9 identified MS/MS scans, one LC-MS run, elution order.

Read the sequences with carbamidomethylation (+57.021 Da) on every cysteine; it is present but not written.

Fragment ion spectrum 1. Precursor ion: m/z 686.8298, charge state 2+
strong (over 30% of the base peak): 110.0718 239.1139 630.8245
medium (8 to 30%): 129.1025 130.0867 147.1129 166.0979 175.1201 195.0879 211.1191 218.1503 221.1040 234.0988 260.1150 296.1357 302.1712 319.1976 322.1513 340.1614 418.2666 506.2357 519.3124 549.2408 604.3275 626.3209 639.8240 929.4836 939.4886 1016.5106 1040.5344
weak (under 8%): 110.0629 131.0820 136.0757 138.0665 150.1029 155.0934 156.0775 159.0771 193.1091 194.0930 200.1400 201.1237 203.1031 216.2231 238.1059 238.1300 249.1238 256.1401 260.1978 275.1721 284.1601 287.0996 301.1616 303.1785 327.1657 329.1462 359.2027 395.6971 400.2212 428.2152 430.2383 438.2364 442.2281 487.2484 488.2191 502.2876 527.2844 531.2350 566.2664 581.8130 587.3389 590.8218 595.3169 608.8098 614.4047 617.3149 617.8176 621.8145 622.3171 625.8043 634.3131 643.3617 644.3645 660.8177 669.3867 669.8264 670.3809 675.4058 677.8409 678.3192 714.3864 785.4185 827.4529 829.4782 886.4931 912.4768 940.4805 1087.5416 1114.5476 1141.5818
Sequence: GNNASGSAAAAAAPSR [0.90]
Modified residues: none
Formula: C53H89N21O22
From protein: RRM domain-containing protein (Esi_0370_0009, D8LLT1)
Location: 240-255
Organism: Ectocarpus siliculosus
Stretches of unproven order: G1-N3, G6-S7, P14-S15
Peaks accounted for: 175.1201 y1 | 359.2027 y3 | 430.2383 y4 | 643.3617 y7 | 714.3864 y8 | 785.4185 y9 | 929.4836 y11 | 1016.5106 y12 | 1087.5416 y13 | 626.3209 y7-NH3 | 428.2152 y10-NH3^2+ | 678.3192 prec-NH3^2+

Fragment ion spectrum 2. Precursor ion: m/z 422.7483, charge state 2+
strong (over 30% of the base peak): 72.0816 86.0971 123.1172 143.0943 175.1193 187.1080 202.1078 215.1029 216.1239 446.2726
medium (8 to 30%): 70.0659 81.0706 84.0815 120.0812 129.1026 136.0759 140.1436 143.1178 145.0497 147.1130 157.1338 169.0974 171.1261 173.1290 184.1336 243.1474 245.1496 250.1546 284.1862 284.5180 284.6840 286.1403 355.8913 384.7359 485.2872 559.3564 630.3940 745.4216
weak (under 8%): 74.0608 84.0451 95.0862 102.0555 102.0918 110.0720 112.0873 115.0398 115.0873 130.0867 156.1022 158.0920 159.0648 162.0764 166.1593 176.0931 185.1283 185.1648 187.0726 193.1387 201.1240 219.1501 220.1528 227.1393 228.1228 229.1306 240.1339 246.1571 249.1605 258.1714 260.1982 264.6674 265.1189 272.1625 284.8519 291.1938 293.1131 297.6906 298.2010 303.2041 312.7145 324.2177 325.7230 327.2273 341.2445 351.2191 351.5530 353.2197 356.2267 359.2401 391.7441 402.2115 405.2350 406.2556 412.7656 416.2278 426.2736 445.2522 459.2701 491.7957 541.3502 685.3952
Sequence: VDALSLAR [0.99]
Modified residues: none
Formula: C36H65N11O12
From protein: Dihydroxyacetone/glycerone kinase (Esi_0053_0045, D8LPQ9)
Location: 340-347
Organism: Ectocarpus siliculosus
Stretches of unproven order: none
Peaks accounted for: 175.1193 y1 | 246.1571 y2 | 359.2401 y3 | 446.2726 y4 | 559.3564 y5 | 630.3940 y6 | 745.4216 y7 | 215.1029 b2 | 286.1403 b3 | 158.0920 y1-NH3 | 229.1306 y2-NH3 | 541.3502 y5-H2O | 187.1080 a2 | 272.1625 internal ALS | 72.0816 immonium V | 86.0971 immonium L/I | 112.0873 immonium R-NH3

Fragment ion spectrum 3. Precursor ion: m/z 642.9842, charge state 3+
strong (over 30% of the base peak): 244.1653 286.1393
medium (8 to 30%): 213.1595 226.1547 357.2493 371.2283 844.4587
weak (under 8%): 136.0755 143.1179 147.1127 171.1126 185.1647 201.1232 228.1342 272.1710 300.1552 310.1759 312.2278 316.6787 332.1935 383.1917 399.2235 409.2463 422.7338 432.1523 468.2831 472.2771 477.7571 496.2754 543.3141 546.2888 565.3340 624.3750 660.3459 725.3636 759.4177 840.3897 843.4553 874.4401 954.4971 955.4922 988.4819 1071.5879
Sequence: FQREVVDNVDCGVVYK [0.90]
Modified residues: only the fixed ones
Formula: C84H131N23O27S
From protein: Adhesin domain-containing protein (Esi_0024_0144, D8LJ91)
Location: 78-93
Organism: Ectocarpus siliculosus
Stretches of unproven order: F1-V5, G12-V13
Peaks accounted for: 147.1127 y1 | 310.1759 y2 | 409.2463 y3 | 565.3340 y5 | 725.3636 y6 | 840.3897 y7 | 660.3459 b5 | 759.4177 b6 | 874.4401 b7 | 988.4819 b8 | 136.0755 immonium Y
Probable co-eluting peptide: VIVQPTVDVQGK (2+, m/z 641.87): 213.1595 b2 | 312.2278 b3 | 332.1935 y3 | 546.2888 y5 | 843.4553 y8

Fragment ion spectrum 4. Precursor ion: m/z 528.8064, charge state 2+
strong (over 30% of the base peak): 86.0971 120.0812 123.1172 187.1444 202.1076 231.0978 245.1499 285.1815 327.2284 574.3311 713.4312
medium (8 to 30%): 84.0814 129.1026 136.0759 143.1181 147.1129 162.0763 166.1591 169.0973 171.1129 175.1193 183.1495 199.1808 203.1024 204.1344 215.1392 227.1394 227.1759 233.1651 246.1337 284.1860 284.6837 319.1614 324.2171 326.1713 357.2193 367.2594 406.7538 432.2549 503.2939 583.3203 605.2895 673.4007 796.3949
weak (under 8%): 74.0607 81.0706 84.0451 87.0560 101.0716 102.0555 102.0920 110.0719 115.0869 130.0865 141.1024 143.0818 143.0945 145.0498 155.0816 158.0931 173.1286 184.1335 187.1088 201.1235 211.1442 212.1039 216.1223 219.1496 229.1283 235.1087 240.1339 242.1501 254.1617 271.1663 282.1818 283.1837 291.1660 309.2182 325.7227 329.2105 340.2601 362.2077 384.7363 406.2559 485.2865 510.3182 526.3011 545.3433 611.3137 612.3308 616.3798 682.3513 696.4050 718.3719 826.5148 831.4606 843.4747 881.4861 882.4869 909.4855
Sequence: TELPAALVSR [0.98]
Modified residues: none
Formula: C46H81N13O15
From protein: Uncharacterized protein (Esi_0303_0008, D7FWE0)
Location: 54-63
Organism: Ectocarpus siliculosus
Stretches of unproven order: T1-E2, A6-S9
Peaks accounted for: 175.1193 y1 | 545.3433 y5 | 616.3798 y6 | 713.4312 y7 | 357.2193 y7^2+ | 826.5148 y8 | 231.0978 b2 | 882.4869 b9 | 158.0931 y1-NH3 | 326.1713 b3-H2O | 74.0607 a1 | 203.1024 a2 | 240.1339 internal PAA | 282.1818 internal LPA | 84.0451 immonium E-H2O | 86.0971 immonium L/I | 102.0555 immonium E
Probable co-eluting peptide: TIFIGPPGAGK (2+, m/z 529.31): 147.1129 y1 | 204.1344 y2 | 215.1392 b2 | 362.2077 b3 | 526.3011 y6 | 583.3203 y7 | 696.4050 y8 | 843.4747 y9

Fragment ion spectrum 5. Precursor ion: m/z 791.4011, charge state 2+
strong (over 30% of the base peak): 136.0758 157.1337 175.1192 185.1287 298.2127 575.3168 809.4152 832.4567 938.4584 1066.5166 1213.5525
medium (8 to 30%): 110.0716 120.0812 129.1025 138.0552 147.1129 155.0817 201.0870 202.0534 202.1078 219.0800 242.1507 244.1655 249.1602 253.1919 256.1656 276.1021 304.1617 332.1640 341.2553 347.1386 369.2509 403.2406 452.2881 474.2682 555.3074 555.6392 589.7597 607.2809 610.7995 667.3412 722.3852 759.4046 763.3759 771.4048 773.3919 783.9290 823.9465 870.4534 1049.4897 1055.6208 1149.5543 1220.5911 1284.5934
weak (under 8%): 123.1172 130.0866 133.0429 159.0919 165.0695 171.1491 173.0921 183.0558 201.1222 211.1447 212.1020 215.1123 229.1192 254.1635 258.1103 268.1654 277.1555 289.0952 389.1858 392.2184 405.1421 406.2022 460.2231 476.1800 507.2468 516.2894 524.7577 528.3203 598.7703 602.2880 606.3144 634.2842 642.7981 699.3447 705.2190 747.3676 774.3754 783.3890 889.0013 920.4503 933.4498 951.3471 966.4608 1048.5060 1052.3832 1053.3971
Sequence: LALAM[Oxidation]QESFTAVER [0.99]
Modified residues: oxidation on M5
Formula: C68H112N18O23S
From protein: Peroxisomal enoyl-coenzyme A hydratase (Esi_0000_0579, D8LBQ0)
Location: 96-109
Organism: Ectocarpus siliculosus
Stretches of unproven order: L1-A2, A11-V12
Peaks accounted for: 175.1192 y1 | 304.1617 y2 | 474.2682 y4 | 575.3168 y5 | 722.3852 y6 | 809.4152 y7 | 938.4584 y8 | 1066.5166 y9 | 1213.5525 y10 | 607.2809 y10^2+ | 1284.5934 y11 | 642.7981 y11^2+ | 699.3447 y12^2+ | 185.1287 b2 | 298.2127 b3 | 369.2509 b4 | 516.2894 b5 | 773.3919 b7 | 920.4503 y8-H2O | 1048.5060 y9-H2O | 1049.4897 y9-NH3 | 524.7577 y9-H2O^2+ | 1149.5543 y10-CH4SO | 598.7703 y10-NH3^2+ | 1220.5911 y11-CH4SO | 610.7995 y11-CH4SO^2+ | 634.2842 y11-NH3^2+ | 667.3412 y12-CH4SO^2+ | 452.2881 b5-CH4SO | 157.1337 a2 | 341.2553 a4 | 759.4046 prec-CH4SO^2+ | 155.0817 internal TA-H2O | 173.0921 internal TA | 201.1222 internal VE-CO | 219.0800 internal AM[Oxidation] | 229.1192 internal VE | 256.1656 internal ALA | 258.1103 internal QE | 276.1021 internal M[Oxidation]Q | 332.1640 internal LAM[Oxidation] | 347.1386 internal AM[Oxidation]Q | 405.1421 internal M[Oxidation]QE | 460.2231 internal LAM[Oxidation]Q | 476.1800 internal AM[Oxidation]QE | 120.0812 immonium F

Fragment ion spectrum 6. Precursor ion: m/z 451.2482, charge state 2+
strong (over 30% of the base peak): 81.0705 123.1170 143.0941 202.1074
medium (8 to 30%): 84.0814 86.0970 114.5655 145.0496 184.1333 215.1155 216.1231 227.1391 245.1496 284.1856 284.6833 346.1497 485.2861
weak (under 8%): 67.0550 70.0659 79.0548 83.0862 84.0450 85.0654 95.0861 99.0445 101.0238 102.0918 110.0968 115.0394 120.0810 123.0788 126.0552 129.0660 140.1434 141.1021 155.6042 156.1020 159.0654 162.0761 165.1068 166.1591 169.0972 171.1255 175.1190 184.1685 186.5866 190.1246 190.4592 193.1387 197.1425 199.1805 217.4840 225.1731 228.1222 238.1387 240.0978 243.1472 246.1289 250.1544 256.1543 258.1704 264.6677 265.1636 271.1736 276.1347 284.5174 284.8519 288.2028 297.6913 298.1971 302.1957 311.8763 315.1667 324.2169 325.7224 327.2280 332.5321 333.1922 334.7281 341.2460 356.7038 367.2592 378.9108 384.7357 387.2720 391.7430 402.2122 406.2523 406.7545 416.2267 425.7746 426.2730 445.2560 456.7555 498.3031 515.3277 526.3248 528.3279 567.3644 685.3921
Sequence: [Gln->pyro-Glu]-QQFQVIR [0.90]
Modified residues: cyclisation to pyroglutamate on the N-terminus
Formula: C41H64N12O11
From protein: Uncharacterized protein (Esi_0198_0026, D8LHQ3)
Location: 169-175
Organism: Ectocarpus siliculosus
Stretches of unproven order: Q1-Q2
Peaks accounted for: 175.1190 y1 | 288.2028 y2 | 387.2720 y3 | 515.3277 y4 | 258.1704 y4^2+ | 240.0978 b2 | 271.1736 y2-NH3 | 498.3031 y4-NH3 | 84.0450 a1 | 86.0970 immonium L/I | 120.0810 immonium F

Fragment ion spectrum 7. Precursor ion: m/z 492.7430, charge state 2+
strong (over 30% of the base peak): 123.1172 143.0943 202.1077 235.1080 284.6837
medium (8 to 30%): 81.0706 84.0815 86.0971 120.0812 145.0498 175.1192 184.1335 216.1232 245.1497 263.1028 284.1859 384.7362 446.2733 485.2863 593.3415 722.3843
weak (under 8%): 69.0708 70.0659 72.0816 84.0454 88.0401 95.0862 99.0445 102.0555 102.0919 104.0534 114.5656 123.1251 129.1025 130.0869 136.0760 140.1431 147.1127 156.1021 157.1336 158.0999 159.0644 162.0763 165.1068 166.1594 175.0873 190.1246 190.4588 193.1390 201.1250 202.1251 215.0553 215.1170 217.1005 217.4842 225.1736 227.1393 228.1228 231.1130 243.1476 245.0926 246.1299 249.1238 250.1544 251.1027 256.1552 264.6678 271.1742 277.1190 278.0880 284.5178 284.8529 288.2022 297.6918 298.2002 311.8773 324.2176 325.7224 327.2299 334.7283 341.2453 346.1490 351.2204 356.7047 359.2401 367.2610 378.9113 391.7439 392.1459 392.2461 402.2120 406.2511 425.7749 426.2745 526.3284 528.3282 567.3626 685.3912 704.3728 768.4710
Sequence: DFEFSALR [0.99]
Modified residues: none
Formula: C45H65N11O14
From protein: Uncharacterized protein (Esi_0012_0030, D8LDF3)
Location: 112-119
Organism: Ectocarpus siliculosus
Stretches of unproven order: D1-F2
Peaks accounted for: 175.1192 y1 | 288.2022 y2 | 359.2401 y3 | 446.2733 y4 | 593.3415 y5 | 722.3843 y6 | 263.1028 b2 | 392.1459 b3 | 271.1742 y2-NH3 | 704.3728 y6-H2O | 245.0926 b2-H2O | 88.0401 a1 | 235.1080 a2 | 84.0454 immonium E-H2O | 86.0971 immonium L/I | 102.0555 immonium E | 120.0812 immonium F

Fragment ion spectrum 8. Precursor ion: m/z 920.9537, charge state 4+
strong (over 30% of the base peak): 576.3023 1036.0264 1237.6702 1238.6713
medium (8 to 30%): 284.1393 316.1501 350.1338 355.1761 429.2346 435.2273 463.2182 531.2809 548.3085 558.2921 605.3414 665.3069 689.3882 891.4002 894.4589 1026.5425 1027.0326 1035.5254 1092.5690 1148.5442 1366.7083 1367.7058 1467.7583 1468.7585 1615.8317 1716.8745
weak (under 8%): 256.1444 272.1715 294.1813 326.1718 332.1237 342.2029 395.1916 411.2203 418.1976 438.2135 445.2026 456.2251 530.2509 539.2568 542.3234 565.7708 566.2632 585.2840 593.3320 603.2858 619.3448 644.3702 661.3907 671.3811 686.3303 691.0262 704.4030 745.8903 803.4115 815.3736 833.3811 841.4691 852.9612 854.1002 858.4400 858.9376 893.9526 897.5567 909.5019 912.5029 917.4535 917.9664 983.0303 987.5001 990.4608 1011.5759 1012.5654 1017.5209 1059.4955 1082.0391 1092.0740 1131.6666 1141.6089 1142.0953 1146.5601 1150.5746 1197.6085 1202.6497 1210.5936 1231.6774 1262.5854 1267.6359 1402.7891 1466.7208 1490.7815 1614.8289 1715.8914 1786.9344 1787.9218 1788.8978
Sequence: RM[Oxidation]DFVPEVSAIEQESIDIDPDTKDLLDALDFK [0.90]
Modified residues: oxidation on M2
Formula: C161H254N38O58S
From protein: 40S ribosomal protein S17 (Esi_0035_0049, D7FYT5)
Location: 80-111
Organism: Ectocarpus siliculosus
Stretches of unproven order: R1-V5, P6-E7, E12-Q13, S15-I16, D17-I18, P20-L25, L26-D27, A28-D30, F31-K32
Peaks accounted for: 294.1813 y2 | 593.3320 y5 | 411.2203 y7^2+ | 1490.7815 y13 | 745.8903 y13^2+ | 803.4115 y14^2+ | 917.4535 y16^2+ | 1017.5209 y18^2+ | 1082.0391 y19^2+ | 1210.5936 y21^2+ | 665.3069 b5 | 891.4002 b7 | 990.4608 b8 | 539.2568 b9^2+ | 1148.5442 b10 | 576.3023 y5-NH3 | 1059.4955 b9-H2O | 530.2509 b9-H2O^2+ | 565.7708 b10-H2O^2+ | 566.2632 b10-NH3^2+ | 815.3736 b14-H2O^2+
Probable co-eluting peptide: FSDLLIPWATFTEPEVAHVGLYPR (3+, m/z 920.15): 272.1715 y2 | 350.1338 b3 | 463.2182 b4 | 605.3414 y5 | 689.3882 b6 | 841.4691 y7 | 912.5029 y8 | 1011.5759 y9 | 1237.6702 y11 | 1366.7083 y12 | 1467.7583 y13 | 1614.8289 y14

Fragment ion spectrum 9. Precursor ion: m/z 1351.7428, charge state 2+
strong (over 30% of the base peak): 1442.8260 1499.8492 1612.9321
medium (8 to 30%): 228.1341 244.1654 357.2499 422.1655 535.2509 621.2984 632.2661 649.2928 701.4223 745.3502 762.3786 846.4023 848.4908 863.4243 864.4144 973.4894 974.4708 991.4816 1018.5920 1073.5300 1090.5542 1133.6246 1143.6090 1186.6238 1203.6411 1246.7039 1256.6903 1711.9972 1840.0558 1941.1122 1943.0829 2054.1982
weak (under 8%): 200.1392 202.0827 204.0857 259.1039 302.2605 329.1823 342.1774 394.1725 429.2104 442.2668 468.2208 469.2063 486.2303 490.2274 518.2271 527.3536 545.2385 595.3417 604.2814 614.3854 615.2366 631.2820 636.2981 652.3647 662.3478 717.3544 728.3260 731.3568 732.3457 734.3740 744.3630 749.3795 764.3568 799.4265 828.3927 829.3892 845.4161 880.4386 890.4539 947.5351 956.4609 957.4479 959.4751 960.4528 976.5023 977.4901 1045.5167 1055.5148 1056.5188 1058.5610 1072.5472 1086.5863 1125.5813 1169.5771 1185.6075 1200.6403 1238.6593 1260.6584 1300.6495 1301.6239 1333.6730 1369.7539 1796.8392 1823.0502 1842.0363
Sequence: NINSGYITQVIGPVIDAVFSSGILPK [0.99]
Modified residues: none
Formula: C124H200N30O37
From protein: ATP synthase subunit beta, chloroplastic (atpB, D1J7B4)
Location: 11-36
Organism: Ectocarpus siliculosus
Stretches of unproven order: N1-I2, P13-V14, A17-V18, G22-I23, P25-K26
Peaks accounted for: 244.1654 y2 | 357.2499 y3 | 527.3536 y5 | 614.3854 y6 | 701.4223 y7 | 848.4908 y8 | 1018.5920 y10 | 1133.6246 y11 | 1246.7039 y12 | 1442.8260 y14 | 1499.8492 y15 | 1612.9321 y16 | 1711.9972 y17 | 1840.0558 y18 | 1941.1122 y19 | 2054.1982 y20 | 228.1341 b2 | 342.1774 b3 | 429.2104 b4 | 486.2303 b5 | 649.2928 b6 | 762.3786 b7 | 863.4243 b8 | 991.4816 b9 | 1090.5542 b10 | 1203.6411 b11 | 1260.6584 b12 | 1823.0502 y18-NH3 | 468.2208 b5-H2O | 469.2063 b5-NH3 | 631.2820 b6-H2O | 632.2661 b6-NH3 | 744.3630 b7-H2O | 745.3502 b7-NH3 | 845.4161 b8-H2O | 846.4023 b8-NH3 | 1072.5472 b10-H2O | 1073.5300 b10-NH3 | 1186.6238 b11-NH3 | 200.1392 a2 | 621.2984 a6 | 202.0827 internal NS | 259.1039 internal NSG | 329.1823 internal TQV | 422.1655 internal NSGY | 442.2668 internal ITQV | 595.3417 internal PVIDAV

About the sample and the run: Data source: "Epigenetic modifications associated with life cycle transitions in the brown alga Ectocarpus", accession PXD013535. Source species: Ectocarpus siliculosus. The sample: strain: Ec32; material: histones from isolated nuclei; extract: acid-extracted histones, SDS-PAGE gel band, protease digest. The digestion used trypsin. The fragmentation method was HCD, and the measurements were made on Q Exactive HF-X.